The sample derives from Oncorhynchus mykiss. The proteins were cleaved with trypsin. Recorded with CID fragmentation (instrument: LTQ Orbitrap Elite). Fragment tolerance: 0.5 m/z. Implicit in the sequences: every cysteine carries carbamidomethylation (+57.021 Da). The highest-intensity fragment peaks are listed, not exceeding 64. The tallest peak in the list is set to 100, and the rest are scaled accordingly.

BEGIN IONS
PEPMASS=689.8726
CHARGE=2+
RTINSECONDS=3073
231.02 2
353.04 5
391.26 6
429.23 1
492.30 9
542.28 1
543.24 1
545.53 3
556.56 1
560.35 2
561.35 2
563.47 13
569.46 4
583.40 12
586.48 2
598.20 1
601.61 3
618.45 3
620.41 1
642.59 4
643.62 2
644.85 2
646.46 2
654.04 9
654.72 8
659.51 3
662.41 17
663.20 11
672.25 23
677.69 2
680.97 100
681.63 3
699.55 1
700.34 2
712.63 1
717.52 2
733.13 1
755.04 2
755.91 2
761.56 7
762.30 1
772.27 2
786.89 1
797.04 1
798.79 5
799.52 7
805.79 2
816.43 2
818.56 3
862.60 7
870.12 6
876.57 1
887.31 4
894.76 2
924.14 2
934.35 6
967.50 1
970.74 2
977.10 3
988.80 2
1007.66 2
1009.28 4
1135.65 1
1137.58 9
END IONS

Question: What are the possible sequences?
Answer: QIQFTVVATSER (99%)

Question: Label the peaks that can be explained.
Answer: y3 +SER = 391.26; y4 +T = 492.30; y5 +A = 563.47; y6 +V = 662.41; y7 +V = 761.56; y8 +T = 862.60; y10 +QF = 1137.58; y10^2 = 569.46; b5 = 618.45; b6 +V = 717.52; b7 +V = 816.43; b3-17 = 353.04; b6-17 = 700.34; b7-17 = 799.52; b9-18 = 970.74; precursor-18^2 = 680.97

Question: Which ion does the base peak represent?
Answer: Ion: precursor-18^2. m/z: 680.97. Corresponds to the whole peptide after loss of water.

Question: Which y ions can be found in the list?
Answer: y3, y4, y5, y6, y7, y8 and y10.

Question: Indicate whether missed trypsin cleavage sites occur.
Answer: Count: 0.

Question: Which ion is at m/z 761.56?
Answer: m/z 761.56 corresponds to y7, i.e. the last 7 residues (VVATSER), charge 1+.